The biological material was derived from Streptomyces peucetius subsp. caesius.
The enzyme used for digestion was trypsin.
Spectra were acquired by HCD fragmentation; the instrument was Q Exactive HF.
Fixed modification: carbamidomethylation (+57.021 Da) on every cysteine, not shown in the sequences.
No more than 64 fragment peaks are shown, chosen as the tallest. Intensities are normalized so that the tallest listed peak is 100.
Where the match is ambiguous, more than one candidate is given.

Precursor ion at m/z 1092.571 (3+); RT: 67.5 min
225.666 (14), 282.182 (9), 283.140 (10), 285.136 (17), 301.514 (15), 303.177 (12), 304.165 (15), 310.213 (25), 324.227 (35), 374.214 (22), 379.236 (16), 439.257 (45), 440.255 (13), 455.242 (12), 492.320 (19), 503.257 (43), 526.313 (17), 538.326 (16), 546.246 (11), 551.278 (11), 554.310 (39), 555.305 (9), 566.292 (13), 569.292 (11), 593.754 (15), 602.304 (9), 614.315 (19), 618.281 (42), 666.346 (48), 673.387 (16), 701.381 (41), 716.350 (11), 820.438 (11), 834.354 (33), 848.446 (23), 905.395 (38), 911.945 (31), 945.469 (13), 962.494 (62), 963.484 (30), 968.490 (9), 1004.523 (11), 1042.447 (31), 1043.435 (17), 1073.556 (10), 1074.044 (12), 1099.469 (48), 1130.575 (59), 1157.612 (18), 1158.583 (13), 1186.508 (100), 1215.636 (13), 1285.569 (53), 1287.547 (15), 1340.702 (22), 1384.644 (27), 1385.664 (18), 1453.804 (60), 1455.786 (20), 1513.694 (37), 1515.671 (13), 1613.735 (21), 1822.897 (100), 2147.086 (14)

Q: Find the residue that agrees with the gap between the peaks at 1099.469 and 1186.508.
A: Spacing 87.039 -> serine (S), residue mass 87.032.

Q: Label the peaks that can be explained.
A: y3 (303.18); y4 (374.21); y5 (503.26); y6 (618.28); y8 (834.35); y9 (905.40); y10 (1042.45); y11 (1099.47); y12 (1186.51); y12²⁺ (593.75); y13 (1285.57); y14 (1384.64); y15 (1513.69); y18 (1822.90); y18²⁺ (911.95); y19²⁺ (968.49); y21²⁺ (1073.56); y23²⁺ (1157.61); b3 (304.17); b5 (554.31); b6 (701.38); b7 (848.45); b8 (962.49); b10 (1130.58); b11²⁺ (614.32); b12 (1340.70); b13 (1453.80); b8-NH3 (945.47); a5 (526.31); APL internal (282.18); NPA internal (283.14); HF internal (285.14); PLV internal (310.21); PLL internal (324.23); PAPL internal (379.24); PLVE internal (439.26); GLHF internal (455.24); PAPLL internal (492.32); PLVEV internal (538.33); HFFN internal (546.25)

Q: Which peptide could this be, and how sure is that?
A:
1. FVGLHFFNPAPLLPLVEVVSGHATDDEAAGR, firm